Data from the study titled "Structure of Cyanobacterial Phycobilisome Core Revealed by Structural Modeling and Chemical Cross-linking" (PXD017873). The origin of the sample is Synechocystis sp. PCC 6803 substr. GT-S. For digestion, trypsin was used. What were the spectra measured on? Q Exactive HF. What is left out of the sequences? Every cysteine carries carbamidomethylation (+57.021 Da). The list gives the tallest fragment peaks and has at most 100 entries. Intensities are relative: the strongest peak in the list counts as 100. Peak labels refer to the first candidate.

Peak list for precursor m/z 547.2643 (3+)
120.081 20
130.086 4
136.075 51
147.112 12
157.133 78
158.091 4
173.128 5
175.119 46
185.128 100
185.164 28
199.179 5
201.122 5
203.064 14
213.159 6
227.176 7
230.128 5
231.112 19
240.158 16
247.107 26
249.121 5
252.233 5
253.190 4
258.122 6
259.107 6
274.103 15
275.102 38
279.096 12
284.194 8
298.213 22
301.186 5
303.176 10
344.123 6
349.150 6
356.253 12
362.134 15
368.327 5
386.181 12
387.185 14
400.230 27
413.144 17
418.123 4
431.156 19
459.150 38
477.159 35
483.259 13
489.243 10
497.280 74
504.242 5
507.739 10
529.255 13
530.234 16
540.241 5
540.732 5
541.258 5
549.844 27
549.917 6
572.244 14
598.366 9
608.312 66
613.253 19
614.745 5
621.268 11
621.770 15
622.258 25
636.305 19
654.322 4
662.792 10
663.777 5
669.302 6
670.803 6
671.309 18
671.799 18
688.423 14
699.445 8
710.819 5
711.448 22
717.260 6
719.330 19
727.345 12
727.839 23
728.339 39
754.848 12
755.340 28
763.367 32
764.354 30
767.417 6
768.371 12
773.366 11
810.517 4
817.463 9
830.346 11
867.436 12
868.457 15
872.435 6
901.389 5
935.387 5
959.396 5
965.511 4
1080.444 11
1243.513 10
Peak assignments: 136.075 (immonium Y), 157.133 (a(2)), 158.091 (y(1)-NH3), 175.119 (y(1)), 185.128 (b(2)), 298.213 (b(3)), 303.176 (y(3)), 349.150 (YGQ internal), 400.230 (y(4)), 497.280 (y(5)), 540.732 (y(10)^2), 541.258 (p-H2O^3), 613.253 (y(11)-H2O^2), 622.258 (y(11)^2), 662.792 (y(12)-H2O^2), 671.799 (y(12)^2), 719.330 (y(13)-H2O^2), 728.339 (y(13)^2), 754.848 (y(14)-H2O^2), 755.340 (y(14)-NH3^2), 1080.444 (y(10)), 1243.513 (y(11))
Proposed peptide: IALVYGQMNEPPGAR, carrying an aluminium ion in place of three protons (+23.958 Da) at an undetermined site, 0.90
Measured neutral mass: 1638.771 Da